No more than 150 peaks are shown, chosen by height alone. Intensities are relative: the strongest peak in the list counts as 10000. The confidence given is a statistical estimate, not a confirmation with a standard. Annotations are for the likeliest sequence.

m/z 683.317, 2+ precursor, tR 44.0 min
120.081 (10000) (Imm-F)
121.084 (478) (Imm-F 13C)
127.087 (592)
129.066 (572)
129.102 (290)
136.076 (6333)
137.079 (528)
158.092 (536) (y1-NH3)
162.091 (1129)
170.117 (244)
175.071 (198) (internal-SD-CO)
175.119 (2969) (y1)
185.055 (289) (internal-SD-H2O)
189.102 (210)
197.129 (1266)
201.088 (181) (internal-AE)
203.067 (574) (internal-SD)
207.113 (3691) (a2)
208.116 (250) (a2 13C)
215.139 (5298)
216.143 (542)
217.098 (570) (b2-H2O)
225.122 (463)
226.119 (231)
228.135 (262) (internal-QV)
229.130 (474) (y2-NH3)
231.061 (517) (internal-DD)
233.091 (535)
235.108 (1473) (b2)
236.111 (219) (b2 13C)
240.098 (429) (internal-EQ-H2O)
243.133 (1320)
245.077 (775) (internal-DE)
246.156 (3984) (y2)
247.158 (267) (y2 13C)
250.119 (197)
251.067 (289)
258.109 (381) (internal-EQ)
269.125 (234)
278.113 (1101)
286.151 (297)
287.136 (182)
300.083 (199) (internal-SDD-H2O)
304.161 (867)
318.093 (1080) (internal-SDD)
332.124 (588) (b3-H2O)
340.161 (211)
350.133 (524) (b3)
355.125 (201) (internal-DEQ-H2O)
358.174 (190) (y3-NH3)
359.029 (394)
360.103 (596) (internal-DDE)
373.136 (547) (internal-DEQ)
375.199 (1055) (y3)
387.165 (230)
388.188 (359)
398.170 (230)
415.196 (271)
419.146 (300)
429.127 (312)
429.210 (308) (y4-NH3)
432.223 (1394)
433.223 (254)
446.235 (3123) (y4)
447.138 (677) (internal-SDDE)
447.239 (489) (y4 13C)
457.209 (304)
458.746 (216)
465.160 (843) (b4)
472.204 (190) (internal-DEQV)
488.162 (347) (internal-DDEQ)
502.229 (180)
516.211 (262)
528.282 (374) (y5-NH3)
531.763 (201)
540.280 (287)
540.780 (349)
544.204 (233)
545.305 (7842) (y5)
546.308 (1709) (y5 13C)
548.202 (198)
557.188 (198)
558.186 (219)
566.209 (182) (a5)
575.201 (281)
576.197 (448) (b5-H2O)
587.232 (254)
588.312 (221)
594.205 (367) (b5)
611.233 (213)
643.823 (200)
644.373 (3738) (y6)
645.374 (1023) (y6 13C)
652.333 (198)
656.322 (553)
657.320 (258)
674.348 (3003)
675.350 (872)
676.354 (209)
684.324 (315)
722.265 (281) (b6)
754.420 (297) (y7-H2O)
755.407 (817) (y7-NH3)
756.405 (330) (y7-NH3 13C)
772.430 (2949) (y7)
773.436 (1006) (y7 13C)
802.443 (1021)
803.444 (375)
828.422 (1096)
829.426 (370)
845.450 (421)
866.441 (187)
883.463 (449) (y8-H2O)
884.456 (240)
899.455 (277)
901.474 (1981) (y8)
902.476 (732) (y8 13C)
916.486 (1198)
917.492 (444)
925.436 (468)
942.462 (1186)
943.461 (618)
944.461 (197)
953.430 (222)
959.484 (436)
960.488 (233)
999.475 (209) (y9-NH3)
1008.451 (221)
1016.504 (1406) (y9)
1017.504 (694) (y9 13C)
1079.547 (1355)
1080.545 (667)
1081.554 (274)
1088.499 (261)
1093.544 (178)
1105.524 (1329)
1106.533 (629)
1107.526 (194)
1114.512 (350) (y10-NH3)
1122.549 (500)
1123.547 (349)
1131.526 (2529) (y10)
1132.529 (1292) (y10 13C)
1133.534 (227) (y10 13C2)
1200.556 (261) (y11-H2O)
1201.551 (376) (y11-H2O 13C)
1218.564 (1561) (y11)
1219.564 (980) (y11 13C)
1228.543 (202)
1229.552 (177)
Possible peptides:
1) FSDDEQVVAEAR: secure, 99%
Cleavages seen: 11 of 11 | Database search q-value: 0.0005 | Source protein: Aminopeptidase (PTSG_02947, F2U3T3) | Organism: Salpingoeca rosetta | Neutral mass: 1364.619 Da | Residues the ladder does not order: none

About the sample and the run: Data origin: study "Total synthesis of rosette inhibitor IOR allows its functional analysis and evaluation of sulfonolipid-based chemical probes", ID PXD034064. enzyme=trypsin.